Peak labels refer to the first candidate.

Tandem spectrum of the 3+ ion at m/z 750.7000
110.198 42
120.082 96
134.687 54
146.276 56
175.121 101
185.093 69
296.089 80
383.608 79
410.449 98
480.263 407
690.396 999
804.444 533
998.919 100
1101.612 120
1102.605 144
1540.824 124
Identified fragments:
immonium F 120.082
y1 175.121
int(PS) 185.093
y4 480.263
y6 690.396
y7 804.444
y10 1101.612
Assignment: FENGVAEGMVDPSLNPISAFR [0.90]
Mods: none; Monoisotopic mass: 2249.0787 Da; Intensity explained: 75%; Bonds covered: 5 of 20; From protein: Alpha-1,3-mannosyl-glycoprotein 4-beta-N-acetylglucosaminyltransferase A (MGAT4A, Q9UM21); Location: 492-512; Species: Homo sapiens; Precursor neutral mass: 2249.078 Da; Order taken from the database: F1-D11, P12-L14, P16-I17, S18-F20

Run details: Species of origin: Homo sapiens. Digestion was done with trypsin. Which fragmentation method? HCD.